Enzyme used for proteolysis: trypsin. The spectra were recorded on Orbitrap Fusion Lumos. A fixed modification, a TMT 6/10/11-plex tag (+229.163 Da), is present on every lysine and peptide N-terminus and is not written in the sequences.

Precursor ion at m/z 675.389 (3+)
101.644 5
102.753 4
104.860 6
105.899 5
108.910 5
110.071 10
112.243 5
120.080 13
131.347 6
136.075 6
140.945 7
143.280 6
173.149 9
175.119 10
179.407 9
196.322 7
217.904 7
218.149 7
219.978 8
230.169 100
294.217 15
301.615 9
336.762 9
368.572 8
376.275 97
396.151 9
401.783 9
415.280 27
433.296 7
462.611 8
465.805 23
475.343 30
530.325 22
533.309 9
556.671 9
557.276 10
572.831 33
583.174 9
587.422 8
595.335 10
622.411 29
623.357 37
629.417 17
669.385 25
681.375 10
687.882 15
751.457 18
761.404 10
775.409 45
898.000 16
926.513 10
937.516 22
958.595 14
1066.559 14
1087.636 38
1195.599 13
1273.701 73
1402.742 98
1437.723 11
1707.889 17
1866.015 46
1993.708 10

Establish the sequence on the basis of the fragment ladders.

From precursor m/z 675.389 and charge 3+, the neutral mass comes to 2023.145 Da.

y series, read from the C-terminus, beginning at water plus a proton (19.018):
y1 376.275: +357.257 = K(+229.16)
y2 475.343: +99.068 = V
y3 622.411: +147.068 = F
y4 751.457: +129.046 = E
y6 937.516: +186.059 = a gap that may be A + D, or E + G (this step gives no order)
y7 1066.559: +129.043 = E
y8 1195.599: +129.040 = E
y10 1437.723: +242.124 = a gap that may be E + L/I (this step gives no order)
Gap from the last y ion to MH+: 586.43 = K(+229.16) with the terminal +229.16

b ladder, starting at 1.007 for a proton, read from the N-terminus:
b1 587.422: +586.415 = K(+229.16) with the terminal +229.16
b? 958.595: +371.173 = unidentified residues
b? 1087.636: +129.041 = E
b? 1273.701: +186.065 = a gap that may be W, or A + D, or E + G (this step gives no order)
b? 1402.742: +129.041 = E
Gap between the last b ion and the whole peptide (MH+, less water): 603.40 = unidentified residues

What the steps support is K[gap 242.124]EE[gap 186.065]EFVK; they leave the rest open.

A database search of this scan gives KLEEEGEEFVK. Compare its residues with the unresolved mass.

The gap of 242.124 is LE, calculated 242.127.
The gap of 186.065 is GE, calculated 186.064.
Its calculated mass is 2023.145 Da, and the precursor gives 2023.145.

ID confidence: secure, 99%
Annotated peaks:
- y1, 376.275
- y2, 475.343
- y3, 622.411
- y4, 751.457
- y6, 937.516
- y7, 1066.559
- y8, 1195.599
- y10, 1437.723
- b1, 587.422
- b1^2+, 294.217
- b3^2+, 415.280
- b4, 958.595
- b5, 1087.636
- b6^2+, 572.831
- b7, 1273.701
- b8, 1402.742
- b9^2+, 775.409
- parent-H2O^3+, 669.385
- immonium F, 120.080
- whole tag, 230.169